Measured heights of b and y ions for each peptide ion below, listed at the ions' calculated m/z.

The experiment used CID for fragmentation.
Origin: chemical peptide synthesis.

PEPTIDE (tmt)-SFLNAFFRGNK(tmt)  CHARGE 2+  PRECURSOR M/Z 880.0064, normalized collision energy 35
(317.202 | 31) (b1)
(376.276 | 40) (y1)
(464.271 | 64) (b2)
(490.319 | 10) (y2)
(499.293 | 3) (y6²⁺)
(534.811 | 10) (y7²⁺)
(547.340 | 68) (y3)
(577.355 | 53) (b3)
(591.833 | 11) (y8²⁺)
(606.840 | 14) (b8²⁺)
(635.351 | 6) (b9²⁺)
(648.375 | 11) (y9²⁺)
(691.398 | 100) (b4)
(692.372 | 89) (b10²⁺)
(703.441 | 23) (y4)
(721.909 | 16) (y10²⁺)
(762.435 | 71) (b5)
(850.510 | 100) (y5)
(909.503 | 49) (b6)
(997.578 | 56) (y6)
(1056.572 | 27) (b7)
(1068.615 | 55) (y7)
(1182.658 | 75) (y8)
(1212.673 | 36) (b8)
(1269.694 | 7) (b9)
(1295.742 | 42) (y9)
(1383.737 | 27) (b10)
(1442.811 | 30) (y10)

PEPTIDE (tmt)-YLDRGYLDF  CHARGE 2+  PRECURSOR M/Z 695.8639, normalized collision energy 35
(389.226 | 2) (b4²⁺)
(393.234 | 3) (b1)
(499.751 | 3) (y8²⁺)
(506.318 | 1) (b2)
(555.811 | 5) (b7²⁺)
(613.324 | 100) (b8²⁺)
(621.345 | 15) (b3)
(770.383 | 9) (y6)
(885.410 | 1) (y7)
(997.530 | 2) (b6)
(998.494 | 3) (y8)

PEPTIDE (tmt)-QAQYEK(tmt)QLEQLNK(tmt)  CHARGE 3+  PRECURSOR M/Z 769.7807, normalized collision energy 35
(358.229 | 19) (b1)
(376.276 | 17) (y1)
(429.266 | 15) (b2)
(490.319 | 38) (y2)
(557.324 | 15) (b3)
(603.403 | 43) (y3)
(667.877 | 74) (b7²⁺)
(720.388 | 11) (b4)
(724.419 | 43) (b8²⁺)
(729.956 | 55) (y8²⁺)
(731.461 | 60) (y4)
(788.940 | 100) (b9²⁺)
(794.477 | 15) (y9²⁺)
(849.430 | 23) (b5)
(852.970 | 72) (b10²⁺)
(860.504 | 34) (y5)
(876.009 | 28) (y10²⁺)
(909.512 | 51) (b11²⁺)
(940.038 | 19) (y11²⁺)
(966.533 | 40) (b12²⁺)
(973.588 | 17) (y6)
(975.557 | 72) (y12²⁺)
(1101.646 | 9) (y7)
(1576.874 | 2) (b9)

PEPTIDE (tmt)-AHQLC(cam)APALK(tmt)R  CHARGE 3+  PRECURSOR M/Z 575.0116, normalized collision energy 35
(283.666 | 40) (b3²⁺)
(301.207 | 20) (b1)
(340.208 | 20) (b4²⁺)
(407.279 | 20) (y5²⁺)
(420.223 | 20) (b5²⁺)
(438.266 | 40) (b2)
(532.377 | 20) (y2)
(539.787 | 100) (b8²⁺)
(566.325 | 60) (b3)
(643.384 | 20) (y9²⁺)
(679.409 | 40) (b4)
(711.914 | 100) (y10²⁺)
(774.958 | 80) (b10²⁺)
(813.551 | 40) (y5)

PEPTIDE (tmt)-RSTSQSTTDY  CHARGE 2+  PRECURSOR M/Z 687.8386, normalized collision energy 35
(297.108 | 1) (y2)
(395.224 | 1) (b5²⁺)
(438.740 | 2) (b6²⁺)
(489.264 | 3) (b7²⁺)
(539.788 | 5) (b8²⁺)
(574.351 | 1) (b3)
(597.302 | 100) (b9²⁺)
(661.383 | 1) (b4)
(789.442 | 2) (b5)
(876.474 | 1) (b6)
(977.521 | 2) (b7)

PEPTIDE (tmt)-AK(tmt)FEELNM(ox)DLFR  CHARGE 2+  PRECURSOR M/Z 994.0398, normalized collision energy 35
(435.271 | 100) (y3)
(550.298 | 8) (y4)
(645.877 | 12) (b7²⁺)
(658.465 | 27) (b2)
(697.334 | 4) (y5)
(719.394 | 4) (b8²⁺)
(776.908 | 19) (b9²⁺)
(805.534 | 19) (b3)
(811.377 | 19) (y6)
(833.450 | 50) (b10²⁺)
(843.940 | 50) (y11²⁺)
(906.984 | 27) (b11²⁺)
(924.461 | 27) (y7)
(934.576 | 50) (b4)
(1053.503 | 19) (y8)
(1063.619 | 54) (b5)
(1176.703 | 19) (b6)
(1182.546 | 8) (y9)
(1290.746 | 15) (b7)
(1329.614 | 15) (y10)
(1552.808 | 50) (b9)
(1686.872 | 4) (y11)
(1812.961 | 12) (b11)

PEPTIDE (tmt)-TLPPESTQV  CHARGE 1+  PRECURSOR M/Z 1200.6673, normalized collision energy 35
(444.302 | 12) (b2)
(541.355 | 1) (b3)
(660.320 | 3) (y6)
(757.373 | 100) (y7)
(767.450 | 13) (b5)
(854.482 | 8) (b6)
(870.457 | 12) (y8)
(955.530 | 8) (b7)
(1083.588 | 17) (b8)

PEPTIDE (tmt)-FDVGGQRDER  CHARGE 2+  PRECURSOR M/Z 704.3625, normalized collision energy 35
(304.162 | 59) (y2)
(377.239 | 3) (b1)
(419.188 | 4) (y3)
(458.733 | 5) (y8²⁺)
(492.266 | 54) (b2)
(516.247 | 2) (y9²⁺)
(552.785 | 3) (b8²⁺)
(575.290 | 1) (y4)
(591.334 | 4) (b3)
(617.307 | 13) (b9²⁺)
(648.355 | 4) (b4)
(760.370 | 4) (y6)
(817.391 | 2) (y7)
(833.435 | 1) (b6)
(916.460 | 34) (y8)
(989.537 | 5) (b7)
(1031.486 | 3) (y9)
(1104.564 | 100) (b8)
(1233.606 | 15) (b9)

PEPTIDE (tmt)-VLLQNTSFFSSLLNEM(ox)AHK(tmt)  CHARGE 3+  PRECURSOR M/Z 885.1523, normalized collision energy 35
(329.239 | 22) (b1)
(366.207 | 22) (y4²⁺)
(376.276 | 100) (y1)
(442.323 | 33) (b2)
(487.750 | 11) (y6²⁺)
(513.335 | 89) (y2)
(544.292 | 22) (y7²⁺)
(555.407 | 44) (b3)
(584.372 | 33) (y3)
(644.350 | 33) (y9²⁺)
(683.465 | 44) (b4)
(687.866 | 22) (y10²⁺)
(731.407 | 33) (y4)
(797.508 | 22) (b5)
(834.935 | 22) (y12²⁺)
(860.450 | 22) (y5)
(898.556 | 22) (b6)
(974.493 | 56) (y6)
(985.588 | 33) (b7)
(1087.577 | 33) (y7)
(1132.656 | 33) (b8)
(1139.591 | 33) (b18²⁺)
(1163.109 | 33) (y18²⁺)
(1279.725 | 22) (b9)
(1366.757 | 22) (b10)
(1566.873 | 11) (b12)

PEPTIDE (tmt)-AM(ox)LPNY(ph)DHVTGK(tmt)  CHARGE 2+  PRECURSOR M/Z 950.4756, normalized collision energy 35
(301.207 | 9) (b1)
(376.276 | 14) (y1)
(433.297 | 17) (y2)
(448.243 | 20) (b2)
(534.345 | 31) (y3)
(561.327 | 26) (b3)
(621.789 | 2) (y8²⁺)
(633.413 | 12) (y4)
(634.273 | 3) (b8²⁺)
(658.380 | 2) (b4)
(670.316 | 5) (y9²⁺)
(726.858 | 3) (y10²⁺)
(734.331 | 2) (b10²⁺)
(762.841 | 1) (b11²⁺)
(770.472 | 100) (y5)
(772.422 | 8) (b5)
(800.376 | 3) (y11²⁺)
(885.499 | 14) (y6)
(1015.452 | 4) (b6)
(1128.529 | 5) (y7)
(1130.479 | 65) (b7)
(1242.572 | 13) (y8)
(1267.538 | 9) (b8)
(1339.625 | 61) (y9)
(1366.606 | 13) (b9)
(1452.709 | 16) (y10)
(1467.654 | 1) (b10)
(1524.676 | 4) (b11)
(1599.744 | 4) (y11)